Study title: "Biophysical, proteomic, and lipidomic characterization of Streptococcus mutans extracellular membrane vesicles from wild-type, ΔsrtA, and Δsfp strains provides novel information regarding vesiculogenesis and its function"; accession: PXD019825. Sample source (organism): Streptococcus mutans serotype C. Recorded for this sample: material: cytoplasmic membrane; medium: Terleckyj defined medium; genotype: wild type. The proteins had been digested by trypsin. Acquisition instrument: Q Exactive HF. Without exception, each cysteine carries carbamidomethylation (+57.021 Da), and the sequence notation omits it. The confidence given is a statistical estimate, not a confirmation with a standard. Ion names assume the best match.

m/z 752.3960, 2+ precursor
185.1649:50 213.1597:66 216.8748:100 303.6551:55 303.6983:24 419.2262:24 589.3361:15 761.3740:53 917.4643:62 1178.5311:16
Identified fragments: y4 at 419.2262, y6 +AV at 589.3361, y8 +GD at 761.3740, y10 +GV at 917.4643, y12 +NM(ox) at 1178.5311, b2 +IV at 213.1597, a2 at 185.1649
Sequences that fit:
1) IVLNM(ox)GVGDAVSNAK (prob. 90%)
Chemical formula: C63H110N18O22S; Monoisotopic mass: 1502.7763 Da; Backbone bonds with an ion: 6 of 14; Observed mass: 1502.777 Da; Order not fixed by the main ion series: I1-V2, N4-M5, G6-V7, G8-D9, A10-V11, S12-K15